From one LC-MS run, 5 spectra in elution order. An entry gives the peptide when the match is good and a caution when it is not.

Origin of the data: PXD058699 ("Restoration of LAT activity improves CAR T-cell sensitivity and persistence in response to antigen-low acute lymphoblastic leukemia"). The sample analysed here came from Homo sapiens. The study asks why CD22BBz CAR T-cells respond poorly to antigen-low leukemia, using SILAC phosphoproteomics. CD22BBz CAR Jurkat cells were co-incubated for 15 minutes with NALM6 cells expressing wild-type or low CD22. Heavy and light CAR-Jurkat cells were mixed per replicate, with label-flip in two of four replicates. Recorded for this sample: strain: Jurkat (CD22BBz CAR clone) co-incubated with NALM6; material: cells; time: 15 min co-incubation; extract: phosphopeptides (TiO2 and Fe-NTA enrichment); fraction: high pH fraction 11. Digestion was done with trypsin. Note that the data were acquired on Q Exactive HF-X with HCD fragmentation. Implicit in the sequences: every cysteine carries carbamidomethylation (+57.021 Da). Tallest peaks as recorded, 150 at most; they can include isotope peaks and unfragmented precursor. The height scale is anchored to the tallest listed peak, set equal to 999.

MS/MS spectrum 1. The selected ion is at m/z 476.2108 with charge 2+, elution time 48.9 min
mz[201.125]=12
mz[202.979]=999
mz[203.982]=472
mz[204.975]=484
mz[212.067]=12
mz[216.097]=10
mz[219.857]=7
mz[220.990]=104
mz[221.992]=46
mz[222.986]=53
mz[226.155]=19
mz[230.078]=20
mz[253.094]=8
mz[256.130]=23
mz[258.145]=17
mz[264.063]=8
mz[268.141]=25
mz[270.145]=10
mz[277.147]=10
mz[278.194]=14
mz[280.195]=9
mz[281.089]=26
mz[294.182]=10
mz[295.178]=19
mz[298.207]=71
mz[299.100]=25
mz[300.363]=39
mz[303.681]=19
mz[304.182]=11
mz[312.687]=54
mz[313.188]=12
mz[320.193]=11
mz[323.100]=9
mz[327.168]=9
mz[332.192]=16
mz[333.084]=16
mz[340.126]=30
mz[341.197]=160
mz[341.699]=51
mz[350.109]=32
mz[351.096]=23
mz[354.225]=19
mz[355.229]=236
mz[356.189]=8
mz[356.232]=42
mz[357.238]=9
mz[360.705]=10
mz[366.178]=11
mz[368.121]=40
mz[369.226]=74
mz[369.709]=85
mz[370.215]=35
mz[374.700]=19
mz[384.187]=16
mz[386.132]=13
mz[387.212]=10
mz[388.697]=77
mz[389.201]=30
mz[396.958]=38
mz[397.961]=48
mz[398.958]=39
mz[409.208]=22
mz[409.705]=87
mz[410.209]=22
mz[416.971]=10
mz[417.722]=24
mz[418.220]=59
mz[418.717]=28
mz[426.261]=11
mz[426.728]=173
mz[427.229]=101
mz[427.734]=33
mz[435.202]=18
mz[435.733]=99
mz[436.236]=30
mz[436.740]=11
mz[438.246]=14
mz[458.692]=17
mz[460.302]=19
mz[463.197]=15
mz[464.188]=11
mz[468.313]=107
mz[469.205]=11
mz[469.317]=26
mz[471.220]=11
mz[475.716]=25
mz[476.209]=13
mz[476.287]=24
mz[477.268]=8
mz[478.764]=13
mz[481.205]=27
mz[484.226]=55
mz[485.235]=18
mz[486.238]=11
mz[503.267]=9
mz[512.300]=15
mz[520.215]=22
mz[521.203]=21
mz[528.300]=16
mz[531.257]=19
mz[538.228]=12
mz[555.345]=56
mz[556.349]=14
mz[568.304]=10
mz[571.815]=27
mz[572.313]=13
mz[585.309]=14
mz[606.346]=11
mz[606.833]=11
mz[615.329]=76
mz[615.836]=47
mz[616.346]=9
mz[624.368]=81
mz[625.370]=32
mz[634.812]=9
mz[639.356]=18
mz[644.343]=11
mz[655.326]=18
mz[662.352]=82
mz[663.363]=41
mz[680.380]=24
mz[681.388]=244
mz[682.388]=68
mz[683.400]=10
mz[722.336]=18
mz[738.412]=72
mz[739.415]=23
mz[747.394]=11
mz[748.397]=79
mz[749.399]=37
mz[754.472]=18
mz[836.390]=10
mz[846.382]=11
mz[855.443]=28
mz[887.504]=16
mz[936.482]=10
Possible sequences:
* DGGS[Phospho]SLGFK[Label:2H(4)] (0.98)
Share of listed intensity explained: 26% | Bond coverage: 6 of 8 | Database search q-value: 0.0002
Fragment annotation: 212.07 (b(3)-H2O+); 230.08 (b(3)+); 258.15 (int(SLG)); 280.20 (y(2)-H2O+); 298.21 (y(2)+); 299.10 (b(4)-H3PO4+); 312.69 (y(6)-H3PO4++); 313.19 (y(6)-H3PO4++ iso1); 341.20 (y(7)-H3PO4++); 341.70 (y(7)-H3PO4++ iso1); 350.11 (int(S[Phospho]SL-H2O)); 355.23 (y(3)+); 356.23 (y(3)+ iso1); 357.24 (y(3)+ iso2); 368.12 (int(S[Phospho]SL)); 369.71 (y(8)-H3PO4++); 386.13 (b(5)-H3PO4+); 468.31 (y(4)+); 469.32 (y(4)+ iso1); 476.21 (precursor++); 555.35 (y(5)+); 556.35 (y(5)+ iso1); 624.37 (y(6)-H3PO4+); 625.37 (y(6)-H3PO4+ iso1); 681.39 (y(7)-H3PO4+); 682.39 (y(7)-H3PO4+ iso1); 738.41 (y(8)-H3PO4+); 739.42 (y(8)-H3PO4+ iso1); 836.39 (y(8)+)

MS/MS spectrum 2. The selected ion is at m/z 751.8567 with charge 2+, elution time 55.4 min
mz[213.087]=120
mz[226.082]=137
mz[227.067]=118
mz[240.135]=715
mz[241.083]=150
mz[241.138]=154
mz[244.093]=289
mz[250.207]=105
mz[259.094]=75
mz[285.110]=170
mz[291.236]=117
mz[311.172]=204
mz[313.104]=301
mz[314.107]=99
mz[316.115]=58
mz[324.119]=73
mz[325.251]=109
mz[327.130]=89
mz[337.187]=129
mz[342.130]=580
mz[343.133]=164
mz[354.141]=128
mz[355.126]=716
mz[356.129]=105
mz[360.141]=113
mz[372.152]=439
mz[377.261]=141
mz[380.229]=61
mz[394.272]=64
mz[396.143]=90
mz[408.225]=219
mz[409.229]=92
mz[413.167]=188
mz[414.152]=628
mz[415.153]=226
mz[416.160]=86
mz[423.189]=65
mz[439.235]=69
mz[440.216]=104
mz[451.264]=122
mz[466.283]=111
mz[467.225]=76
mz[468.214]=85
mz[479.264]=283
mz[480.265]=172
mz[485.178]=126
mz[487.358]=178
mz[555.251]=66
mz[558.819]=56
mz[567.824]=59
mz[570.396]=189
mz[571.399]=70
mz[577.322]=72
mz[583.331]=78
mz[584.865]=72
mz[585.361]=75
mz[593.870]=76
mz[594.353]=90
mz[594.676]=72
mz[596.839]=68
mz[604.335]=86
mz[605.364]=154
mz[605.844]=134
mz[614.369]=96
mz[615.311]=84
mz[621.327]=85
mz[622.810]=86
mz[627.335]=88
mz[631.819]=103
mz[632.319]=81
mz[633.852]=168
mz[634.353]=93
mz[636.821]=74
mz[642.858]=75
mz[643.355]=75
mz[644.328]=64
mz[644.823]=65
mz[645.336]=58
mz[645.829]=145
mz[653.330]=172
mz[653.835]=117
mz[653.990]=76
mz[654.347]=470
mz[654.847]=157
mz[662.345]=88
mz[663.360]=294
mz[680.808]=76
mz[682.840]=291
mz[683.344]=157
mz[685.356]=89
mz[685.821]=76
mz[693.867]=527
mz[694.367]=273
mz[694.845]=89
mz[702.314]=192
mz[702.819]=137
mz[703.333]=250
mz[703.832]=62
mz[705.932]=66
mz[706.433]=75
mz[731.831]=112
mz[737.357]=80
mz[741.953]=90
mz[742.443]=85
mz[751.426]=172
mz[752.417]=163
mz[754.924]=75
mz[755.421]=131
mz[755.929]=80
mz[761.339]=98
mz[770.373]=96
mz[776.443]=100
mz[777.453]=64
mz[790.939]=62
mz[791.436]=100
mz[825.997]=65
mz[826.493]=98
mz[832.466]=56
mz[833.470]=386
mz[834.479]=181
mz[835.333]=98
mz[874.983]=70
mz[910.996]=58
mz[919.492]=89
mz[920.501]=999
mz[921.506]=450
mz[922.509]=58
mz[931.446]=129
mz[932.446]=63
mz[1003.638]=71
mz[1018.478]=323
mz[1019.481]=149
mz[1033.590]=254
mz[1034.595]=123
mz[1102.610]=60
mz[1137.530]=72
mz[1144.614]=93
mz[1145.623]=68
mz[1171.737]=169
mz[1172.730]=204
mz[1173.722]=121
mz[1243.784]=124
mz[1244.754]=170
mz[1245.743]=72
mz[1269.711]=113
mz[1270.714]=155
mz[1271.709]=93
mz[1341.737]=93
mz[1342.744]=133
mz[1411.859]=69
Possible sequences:
* QDQISGLS[Phospho]QSEVK[Label:2H(4)] (0.98)
Share of listed intensity explained: 27% | Bond coverage: 7 of 12 | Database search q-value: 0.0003
Fragment annotation: 226.08 (b(2)-H2O+); 227.07 (b(2)-NH3+); 244.09 (b(2)+); 250.21 (y(2)+); 354.14 (b(3)-H2O+); 355.13 (b(3)-NH3+); 356.13 (b(3)-NH3+ iso1); 372.15 (b(3)+); 466.28 (y(4)+); 467.23 (b(4)-H2O+); 468.21 (b(4)-NH3+); 663.36 (y(6)-H3PO4+); 761.34 (y(6)+); 776.44 (y(7)-H3PO4+); 777.45 (y(7)-H3PO4+ iso1); 833.47 (y(8)-H3PO4+); 834.48 (y(8)-H3PO4+ iso1); 920.50 (y(9)-H3PO4+); 921.51 (y(9)-H3PO4+ iso1); 922.51 (y(9)-H3PO4+ iso2); 931.45 (y(8)+); 932.45 (y(8)+ iso1); 1018.48 (y(9)+); 1019.48 (y(9)+ iso1); 1033.59 (y(10)-H3PO4+); 1034.60 (y(10)-H3PO4+ iso1)

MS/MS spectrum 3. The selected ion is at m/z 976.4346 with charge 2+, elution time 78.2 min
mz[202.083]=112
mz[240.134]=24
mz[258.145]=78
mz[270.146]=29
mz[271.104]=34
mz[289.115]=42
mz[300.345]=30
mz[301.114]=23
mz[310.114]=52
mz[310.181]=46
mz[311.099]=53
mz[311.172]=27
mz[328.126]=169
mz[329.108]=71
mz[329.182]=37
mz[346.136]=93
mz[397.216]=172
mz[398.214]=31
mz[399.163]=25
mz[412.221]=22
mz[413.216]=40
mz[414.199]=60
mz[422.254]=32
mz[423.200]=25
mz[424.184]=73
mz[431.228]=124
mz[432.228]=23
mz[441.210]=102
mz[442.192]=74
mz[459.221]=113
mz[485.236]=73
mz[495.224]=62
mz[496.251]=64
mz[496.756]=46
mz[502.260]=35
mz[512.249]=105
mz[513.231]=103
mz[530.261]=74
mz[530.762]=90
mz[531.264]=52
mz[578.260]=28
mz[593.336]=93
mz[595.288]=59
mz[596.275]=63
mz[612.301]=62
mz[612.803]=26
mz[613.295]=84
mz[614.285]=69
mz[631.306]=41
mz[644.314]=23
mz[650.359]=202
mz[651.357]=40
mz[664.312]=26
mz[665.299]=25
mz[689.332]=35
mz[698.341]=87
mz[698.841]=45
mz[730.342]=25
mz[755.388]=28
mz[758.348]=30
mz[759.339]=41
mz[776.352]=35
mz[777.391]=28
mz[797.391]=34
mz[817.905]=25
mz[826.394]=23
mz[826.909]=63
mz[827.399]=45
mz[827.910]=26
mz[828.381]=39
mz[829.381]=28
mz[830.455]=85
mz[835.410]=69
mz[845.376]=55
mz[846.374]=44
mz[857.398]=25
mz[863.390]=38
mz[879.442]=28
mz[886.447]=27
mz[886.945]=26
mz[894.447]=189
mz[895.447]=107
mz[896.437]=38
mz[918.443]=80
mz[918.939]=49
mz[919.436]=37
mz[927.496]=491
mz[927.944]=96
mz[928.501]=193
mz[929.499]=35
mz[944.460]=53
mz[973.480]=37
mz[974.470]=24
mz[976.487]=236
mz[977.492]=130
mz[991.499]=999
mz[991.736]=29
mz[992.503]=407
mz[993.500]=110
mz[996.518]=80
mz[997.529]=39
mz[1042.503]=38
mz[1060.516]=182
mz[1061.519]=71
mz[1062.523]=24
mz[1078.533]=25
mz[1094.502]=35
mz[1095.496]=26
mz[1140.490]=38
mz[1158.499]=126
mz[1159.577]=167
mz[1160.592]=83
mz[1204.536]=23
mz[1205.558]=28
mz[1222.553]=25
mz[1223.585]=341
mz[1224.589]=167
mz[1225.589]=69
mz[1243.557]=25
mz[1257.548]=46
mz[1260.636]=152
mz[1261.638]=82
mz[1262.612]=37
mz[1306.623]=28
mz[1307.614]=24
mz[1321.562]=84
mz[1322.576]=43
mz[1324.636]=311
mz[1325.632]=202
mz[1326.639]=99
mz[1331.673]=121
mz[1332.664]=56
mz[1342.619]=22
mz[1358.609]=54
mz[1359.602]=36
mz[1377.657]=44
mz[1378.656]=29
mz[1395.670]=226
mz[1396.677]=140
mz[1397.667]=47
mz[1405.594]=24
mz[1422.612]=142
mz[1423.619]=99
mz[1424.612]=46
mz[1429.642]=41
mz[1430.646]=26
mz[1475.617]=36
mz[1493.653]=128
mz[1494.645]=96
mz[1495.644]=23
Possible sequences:
* SNSGLATYS[Phospho]PPM[Oxidation]GPVSER[Label:13C(6)] (0.99)
Share of listed intensity explained: 70% | Bond coverage: 14 of 17 | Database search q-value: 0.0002
Fragment annotation: 202.08 (b(2)+); 240.13 (int(SGL-H2O)); 258.15 (int(SGL)); 271.10 (b(3)-H2O+); 289.12 (b(3)+); 310.18 (y(2)+); 328.13 (b(4)-H2O+); 329.11 (b(4)-NH3+); 329.18 (int(SGLA)); 346.14 (b(4)+); 397.22 (y(3)+); 431.23 (a(5)+); 432.23 (a(5)+ iso1); 441.21 (b(5)-H2O+); 442.19 (b(5)-NH3+); 459.22 (b(5)+); 496.25 (y(9)++); 496.76 (y(9)++ iso1); 502.26 (a(6)+); 512.25 (b(6)-H2O+); 513.23 (b(6)-NH3+); 530.26 (b(6)+); 530.76 (y(10)-H3PO4++); 531.26 (y(10)-H3PO4++ iso1); 593.34 (y(5)+); 595.29 (int(PPM[Oxidation]GPV)); 612.30 (y(11)-H3PO4++); 612.80 (y(11)-H3PO4++ iso1); 613.30 (b(7)-H2O+); 614.29 (b(7)-NH3+); 631.31 (b(7)+); 650.36 (y(6)+); 651.36 (y(6)+ iso1); 698.34 (y(13)-H3PO4++); 698.84 (y(13)-H3PO4++ iso1); 776.35 (b(8)-H2O+); 797.39 (y(7)+); 826.91 (y(16)-H3PO4++); 863.39 (b(9)-H3PO4+); 894.45 (y(8)+); 895.45 (y(8)+ iso1); 927.50 (y(9)-CH4SO+); 928.50 (y(9)-CH4SO+ iso1); 929.50 (y(9)-CH4SO+ iso2); 973.48 (y(9)-H2O+); 974.47 (y(9)-NH3+); 991.50 (y(9)+); 992.50 (y(9)+ iso1); 993.50 (y(9)+ iso2); 1060.52 (y(10)-H3PO4+); 1061.52 (y(10)-H3PO4+ iso1); 1062.52 (y(10)-H3PO4+ iso2); 1094.50 (y(10)-CH4SO+); 1140.49 (y(10)-H2O+); 1158.50 (y(10)+); 1204.54 (b(12)-H3PO4+); 1223.59 (y(11)-H3PO4+); 1224.59 (y(11)-H3PO4+ iso1); 1225.59 (y(11)-H3PO4+ iso2); 1321.56 (y(11)+); 1322.58 (y(11)+ iso1); 1324.64 (y(12)-H3PO4+); 1325.63 (y(12)-H3PO4+ iso1); 1326.64 (y(12)-H3PO4+ iso2); 1358.61 (b(14)-H3PO4+); 1359.60 (b(14)-H3PO4+ iso1); 1395.67 (y(13)-H3PO4+); 1396.68 (y(13)-H3PO4+ iso1); 1405.59 (y(12)-NH3+); 1422.61 (y(12)+); 1423.62 (y(12)+ iso1); 1424.61 (y(12)+ iso2); 1429.64 (y(13)-CH4SO+); 1430.65 (y(13)-CH4SO+ iso1); 1493.65 (y(13)+); 1494.65 (y(13)+ iso1); 1495.64 (y(13)+ iso2)

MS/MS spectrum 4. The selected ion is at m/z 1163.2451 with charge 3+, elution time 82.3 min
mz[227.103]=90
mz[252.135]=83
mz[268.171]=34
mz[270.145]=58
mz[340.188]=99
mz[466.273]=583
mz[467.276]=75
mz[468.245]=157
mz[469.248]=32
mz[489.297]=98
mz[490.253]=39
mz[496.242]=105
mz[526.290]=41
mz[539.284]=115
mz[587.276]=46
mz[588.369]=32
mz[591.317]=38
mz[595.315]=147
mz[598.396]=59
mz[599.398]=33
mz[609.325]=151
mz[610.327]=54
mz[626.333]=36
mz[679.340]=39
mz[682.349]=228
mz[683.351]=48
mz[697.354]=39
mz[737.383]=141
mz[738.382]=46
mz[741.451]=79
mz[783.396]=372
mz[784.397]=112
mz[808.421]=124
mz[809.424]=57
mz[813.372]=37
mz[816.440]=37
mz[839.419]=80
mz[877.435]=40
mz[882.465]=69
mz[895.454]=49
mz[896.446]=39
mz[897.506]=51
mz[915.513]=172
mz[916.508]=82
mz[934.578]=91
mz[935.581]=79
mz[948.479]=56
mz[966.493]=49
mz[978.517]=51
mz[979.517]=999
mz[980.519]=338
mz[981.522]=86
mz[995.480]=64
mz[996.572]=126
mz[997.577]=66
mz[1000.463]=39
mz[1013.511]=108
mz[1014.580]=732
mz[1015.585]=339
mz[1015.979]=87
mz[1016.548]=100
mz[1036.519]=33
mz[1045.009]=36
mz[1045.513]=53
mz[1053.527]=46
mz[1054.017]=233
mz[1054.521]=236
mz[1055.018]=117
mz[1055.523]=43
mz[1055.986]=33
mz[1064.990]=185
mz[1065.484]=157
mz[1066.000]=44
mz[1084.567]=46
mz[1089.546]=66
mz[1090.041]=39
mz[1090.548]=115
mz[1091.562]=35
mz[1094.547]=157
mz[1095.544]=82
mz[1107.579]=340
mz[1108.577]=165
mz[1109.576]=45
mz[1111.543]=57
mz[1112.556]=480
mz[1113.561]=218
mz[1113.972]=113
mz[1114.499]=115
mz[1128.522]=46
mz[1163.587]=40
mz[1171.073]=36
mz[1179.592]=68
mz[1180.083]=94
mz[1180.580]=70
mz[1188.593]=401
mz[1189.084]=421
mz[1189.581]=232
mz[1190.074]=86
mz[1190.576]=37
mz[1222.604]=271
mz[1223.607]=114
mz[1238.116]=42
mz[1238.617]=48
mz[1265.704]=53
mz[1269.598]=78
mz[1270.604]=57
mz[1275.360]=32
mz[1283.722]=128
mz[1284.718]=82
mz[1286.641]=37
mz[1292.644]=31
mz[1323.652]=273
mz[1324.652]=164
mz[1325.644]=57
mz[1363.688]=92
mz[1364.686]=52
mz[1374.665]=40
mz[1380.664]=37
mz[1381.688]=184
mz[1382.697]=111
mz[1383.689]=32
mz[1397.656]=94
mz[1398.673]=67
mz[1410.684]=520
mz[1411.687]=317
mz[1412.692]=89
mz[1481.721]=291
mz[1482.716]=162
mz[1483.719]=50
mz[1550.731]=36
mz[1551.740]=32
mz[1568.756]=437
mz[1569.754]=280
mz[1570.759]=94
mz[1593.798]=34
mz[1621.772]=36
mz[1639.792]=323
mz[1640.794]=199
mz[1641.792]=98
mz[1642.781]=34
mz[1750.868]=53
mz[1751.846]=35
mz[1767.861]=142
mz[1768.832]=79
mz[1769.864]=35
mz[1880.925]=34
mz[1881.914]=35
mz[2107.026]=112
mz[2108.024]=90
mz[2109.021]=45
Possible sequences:
* SSVK[Label:2H(4)]T[Phospho]PETVVPTAPELQASASTDQPVTSEPTSR[Label:13C(6)] (0.40)
* S[Phospho]SVK[Label:2H(4)]TPETVVPTAPELQASASTDQPVTSEPTSR[Label:13C(6)] (0.30)
* SS[Phospho]VK[Label:2H(4)]TPETVVPTAPELQASASTDQPVTSEPTSR[Label:13C(6)] (0.25)
Fragment annotation (top candidate): 227.10 (int(PE)); 252.14 (int(PTA-H2O)); 268.17 (y(2)+); 270.15 (int(PTA)); 340.19 (int(PEL)); 466.27 (y(4)+); 467.28 (y(4)+ iso1); 468.25 (int(PELQ)); 469.25 (int(PELQ) iso1); 489.30 (b(5)-H3PO4+); 496.24 (int(PTAPE)); 526.29 (int(PETVV)); 539.28 (int(PELQA)); 587.28 (b(5)+); 595.32 (y(5)+); 609.33 (int(PTAPEL)); 610.33 (int(PTAPEL) iso1); 682.35 (y(6)+); 683.35 (y(6)+ iso1); 783.40 (y(7)+); 784.40 (y(7)+ iso1); 813.37 (b(7)+); 816.44 (b(8)-H3PO4+); 882.47 (y(8)+); 915.51 (b(9)-H3PO4+); 916.51 (b(9)-H3PO4+ iso1); 979.52 (y(9)+); 980.52 (y(9)+ iso1); 981.52 (y(9)+ iso2); 995.48 (b(9)-H2O+); 1014.58 (b(10)-H3PO4+); 1015.59 (b(10)-H3PO4+ iso1); 1045.01 (y(20)-H2O++); 1045.51 (y(20)-NH3++); 1054.02 (y(20)++); 1054.52 (y(20)++ iso1); 1055.02 (y(20)++ iso2); 1055.52 (y(20)++ iso3); 1084.57 (b(22)-H3PO4++); 1089.55 (y(21)++); 1090.04 (y(21)++ iso1); 1090.55 (y(10)-NH3+); 1094.55 (b(10)-H2O+); 1095.54 (b(10)-H2O+ iso1); 1107.58 (y(10)+); 1108.58 (y(10)+ iso1); 1109.58 (y(10)+ iso2); 1112.56 (b(10)+); 1113.56 (b(10)+ iso1); 1179.59 (y(23)-H2O++); 1188.59 (y(23)++); 1222.60 (y(11)+); 1223.61 (y(11)+ iso1); 1238.12 (y(24)++); 1238.62 (y(24)++ iso1); 1283.72 (b(13)-H3PO4+); 1284.72 (b(13)-H3PO4+ iso1); 1292.64 (b(12)-H2O+); 1323.65 (y(12)+); 1324.65 (y(12)+ iso1); 1325.64 (y(12)+ iso2); 1363.69 (b(13)-H2O+); 1364.69 (b(13)-H2O+ iso1); 1381.69 (b(13)+); 1382.70 (b(13)+ iso1); 1383.69 (b(13)+ iso2); 1410.68 (y(13)+); 1411.69 (y(13)+ iso1); 1412.69 (y(13)+ iso2); 1481.72 (y(14)+); 1482.72 (y(14)+ iso1); 1483.72 (y(14)+ iso2); 1550.73 (y(15)-H2O+); 1551.74 (y(15)-H2O+ iso1); 1568.76 (y(15)+); 1569.75 (y(15)+ iso1); 1570.76 (y(15)+ iso2); 1621.77 (y(16)-H2O+); 1639.79 (y(16)+); 1640.79 (y(16)+ iso1); 1641.79 (y(16)+ iso2); 1767.86 (y(17)+); 1880.93 (y(18)+); 1881.91 (y(18)+ iso1); 2107.03 (y(20)+); 2108.02 (y(20)+ iso1); 2109.02 (y(20)+ iso2)

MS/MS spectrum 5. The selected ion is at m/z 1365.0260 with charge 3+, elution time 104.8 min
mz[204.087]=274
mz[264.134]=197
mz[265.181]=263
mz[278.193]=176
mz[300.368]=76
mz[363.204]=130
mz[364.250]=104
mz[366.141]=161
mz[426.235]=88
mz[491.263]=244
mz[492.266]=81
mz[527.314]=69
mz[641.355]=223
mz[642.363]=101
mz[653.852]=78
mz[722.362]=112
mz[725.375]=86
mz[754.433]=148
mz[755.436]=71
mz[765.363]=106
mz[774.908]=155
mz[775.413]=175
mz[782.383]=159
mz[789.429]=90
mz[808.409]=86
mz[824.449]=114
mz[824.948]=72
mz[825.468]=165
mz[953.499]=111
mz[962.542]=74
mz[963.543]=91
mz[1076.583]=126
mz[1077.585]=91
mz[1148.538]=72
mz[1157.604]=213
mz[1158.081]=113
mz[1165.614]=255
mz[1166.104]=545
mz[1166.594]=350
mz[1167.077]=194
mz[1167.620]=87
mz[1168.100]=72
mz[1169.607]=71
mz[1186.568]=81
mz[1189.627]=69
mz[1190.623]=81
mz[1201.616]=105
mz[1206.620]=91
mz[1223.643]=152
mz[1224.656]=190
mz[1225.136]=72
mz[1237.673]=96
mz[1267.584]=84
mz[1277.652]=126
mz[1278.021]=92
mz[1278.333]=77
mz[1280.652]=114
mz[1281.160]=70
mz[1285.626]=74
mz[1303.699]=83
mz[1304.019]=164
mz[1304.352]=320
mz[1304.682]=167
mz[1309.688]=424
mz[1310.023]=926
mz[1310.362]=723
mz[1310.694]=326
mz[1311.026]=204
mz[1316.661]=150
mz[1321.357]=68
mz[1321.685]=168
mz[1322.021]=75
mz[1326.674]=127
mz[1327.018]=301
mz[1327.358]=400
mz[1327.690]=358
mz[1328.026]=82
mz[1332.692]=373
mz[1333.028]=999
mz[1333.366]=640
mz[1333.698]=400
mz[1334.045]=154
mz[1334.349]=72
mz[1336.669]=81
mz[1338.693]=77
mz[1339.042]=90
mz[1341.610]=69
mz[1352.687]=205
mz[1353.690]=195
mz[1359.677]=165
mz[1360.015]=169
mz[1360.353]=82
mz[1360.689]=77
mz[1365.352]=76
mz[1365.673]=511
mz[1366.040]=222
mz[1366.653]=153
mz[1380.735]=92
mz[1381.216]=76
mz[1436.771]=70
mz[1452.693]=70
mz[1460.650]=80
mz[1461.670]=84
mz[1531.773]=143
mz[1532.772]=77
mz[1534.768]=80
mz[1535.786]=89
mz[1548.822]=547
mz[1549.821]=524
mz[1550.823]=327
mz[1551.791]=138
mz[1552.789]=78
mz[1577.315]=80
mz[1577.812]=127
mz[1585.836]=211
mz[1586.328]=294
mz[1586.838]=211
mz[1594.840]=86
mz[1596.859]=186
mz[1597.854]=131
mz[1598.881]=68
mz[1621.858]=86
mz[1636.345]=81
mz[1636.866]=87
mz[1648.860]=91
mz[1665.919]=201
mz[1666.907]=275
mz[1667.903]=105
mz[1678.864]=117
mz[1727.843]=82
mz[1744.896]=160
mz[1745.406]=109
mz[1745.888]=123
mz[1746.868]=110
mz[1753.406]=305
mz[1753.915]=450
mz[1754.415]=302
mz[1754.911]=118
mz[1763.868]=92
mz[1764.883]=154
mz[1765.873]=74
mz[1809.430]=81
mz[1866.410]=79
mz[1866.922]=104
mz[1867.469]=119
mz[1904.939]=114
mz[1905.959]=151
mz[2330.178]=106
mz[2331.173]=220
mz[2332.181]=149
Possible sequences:
* S[Phospho]PPVQPHTPVTISLGTAPSLQNNQPVEFNHAINYVNK[Label:2H(4)] (0.90)
* SPPVQPHT[Phospho]PVTISLGTAPSLQNNQPVEFNHAINYVNK[Label:2H(4)] (0.05)
Share of listed intensity explained: 28% | Bond coverage: 16 of 36 | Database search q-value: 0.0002
Fragment annotation (top candidate): 264.13 (b(3)-H3PO4+); 265.18 (y(2)+); 363.20 (b(4)-H3PO4+); 364.25 (y(3)+); 426.24 (int(PSLQ)); 491.26 (b(5)-H3PO4+); 492.27 (b(5)-H3PO4+ iso1); 527.31 (y(4)+); 641.36 (y(5)+); 642.36 (y(5)+ iso1); 725.38 (b(7)-H3PO4+); 754.43 (y(6)+); 755.44 (y(6)+ iso1); 774.91 (y(13)++); 775.41 (y(13)++ iso1); 825.47 (y(7)+); 962.54 (y(8)+); 1076.58 (y(9)+); 1077.59 (y(9)+ iso1); 1165.61 (y(20)++); 1206.62 (y(10)-NH3+); 1223.64 (y(10)+); 1224.66 (y(10)+ iso1); 1316.66 (b(12)-H2O+); 1336.67 (y(24)++); 1352.69 (y(11)+); 1353.69 (y(11)+ iso1); 1436.77 (y(26)++); 1531.77 (y(13)-NH3+); 1532.77 (y(13)-NH3+ iso1); 1534.77 (b(14)+); 1548.82 (y(13)+); 1549.82 (y(13)+ iso1); 1550.82 (y(13)+ iso2); 1594.84 (b(16)-H3PO4+); 1665.92 (b(17)-H3PO4+); 1746.87 (b(17)-NH3+); 1763.87 (b(17)+); 1764.88 (b(17)+ iso1); 1765.87 (b(17)+ iso2); 1904.94 (y(16)+); 1905.96 (b(35)-H2O++); 2330.18 (y(20)+); 2331.17 (y(20)+ iso1); 2332.18 (y(20)+ iso2)